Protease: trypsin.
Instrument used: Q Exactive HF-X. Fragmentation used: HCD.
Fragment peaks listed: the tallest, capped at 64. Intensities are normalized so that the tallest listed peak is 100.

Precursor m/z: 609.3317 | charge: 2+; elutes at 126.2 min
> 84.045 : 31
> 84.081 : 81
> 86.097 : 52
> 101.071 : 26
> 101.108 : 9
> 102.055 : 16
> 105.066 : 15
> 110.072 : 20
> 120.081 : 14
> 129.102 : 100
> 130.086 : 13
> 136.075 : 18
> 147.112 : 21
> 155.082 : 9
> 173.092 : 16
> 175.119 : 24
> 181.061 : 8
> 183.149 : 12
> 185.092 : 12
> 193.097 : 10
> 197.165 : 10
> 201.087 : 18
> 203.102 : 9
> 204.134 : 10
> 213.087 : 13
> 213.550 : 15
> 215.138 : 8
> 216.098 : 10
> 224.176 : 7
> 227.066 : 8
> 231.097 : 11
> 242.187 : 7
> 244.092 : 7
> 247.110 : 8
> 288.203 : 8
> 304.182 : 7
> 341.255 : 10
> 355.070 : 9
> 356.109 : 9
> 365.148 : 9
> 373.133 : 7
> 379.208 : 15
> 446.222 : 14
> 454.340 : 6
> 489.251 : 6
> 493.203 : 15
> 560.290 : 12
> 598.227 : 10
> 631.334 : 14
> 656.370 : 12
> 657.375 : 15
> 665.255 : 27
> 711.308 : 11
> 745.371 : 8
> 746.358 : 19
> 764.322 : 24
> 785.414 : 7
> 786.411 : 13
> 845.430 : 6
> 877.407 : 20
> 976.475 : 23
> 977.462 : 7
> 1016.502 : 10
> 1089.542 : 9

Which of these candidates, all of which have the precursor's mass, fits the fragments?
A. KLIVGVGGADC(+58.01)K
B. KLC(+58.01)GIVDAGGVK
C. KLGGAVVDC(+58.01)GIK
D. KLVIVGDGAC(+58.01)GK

KLVIVGDGAC(+58.01)GK, option D.

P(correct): 99%
Marked peaks:
y1 147.112
y2 204.134
y3 365.148
y5 493.203
y7 665.255
y8 764.322
y9 877.407
y10 976.475
b2 242.187
b3 341.255
b4 454.340
y1-H2O 129.102
y1-NH3 130.086
b2-H2O 224.176
a1 101.108
DGA internal 244.092
immonium K-NH3 84.081
immonium L/I 86.097